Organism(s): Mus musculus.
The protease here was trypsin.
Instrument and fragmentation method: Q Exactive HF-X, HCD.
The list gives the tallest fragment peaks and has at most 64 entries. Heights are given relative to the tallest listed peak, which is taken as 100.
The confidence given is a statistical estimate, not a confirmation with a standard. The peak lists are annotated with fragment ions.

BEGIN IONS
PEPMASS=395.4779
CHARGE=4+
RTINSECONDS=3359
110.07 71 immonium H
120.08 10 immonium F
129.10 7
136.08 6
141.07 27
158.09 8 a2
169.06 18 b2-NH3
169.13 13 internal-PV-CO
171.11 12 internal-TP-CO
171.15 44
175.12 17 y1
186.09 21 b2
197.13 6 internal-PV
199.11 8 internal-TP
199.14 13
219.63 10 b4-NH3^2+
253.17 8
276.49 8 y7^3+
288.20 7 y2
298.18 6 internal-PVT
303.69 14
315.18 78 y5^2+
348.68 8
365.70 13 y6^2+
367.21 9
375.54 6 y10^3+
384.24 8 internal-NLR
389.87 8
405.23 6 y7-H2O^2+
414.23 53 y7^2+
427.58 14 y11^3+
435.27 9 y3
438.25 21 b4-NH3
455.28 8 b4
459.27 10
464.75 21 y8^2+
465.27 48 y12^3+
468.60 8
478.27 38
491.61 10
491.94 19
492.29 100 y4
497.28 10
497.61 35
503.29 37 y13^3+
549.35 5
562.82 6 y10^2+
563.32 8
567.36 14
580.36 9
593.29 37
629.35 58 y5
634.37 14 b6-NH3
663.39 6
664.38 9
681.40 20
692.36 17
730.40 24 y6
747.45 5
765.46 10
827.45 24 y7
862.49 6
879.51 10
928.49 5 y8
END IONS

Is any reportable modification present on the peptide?
None.

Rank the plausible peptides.
ANLRPVTPTHGFLR
Match confidence: 99%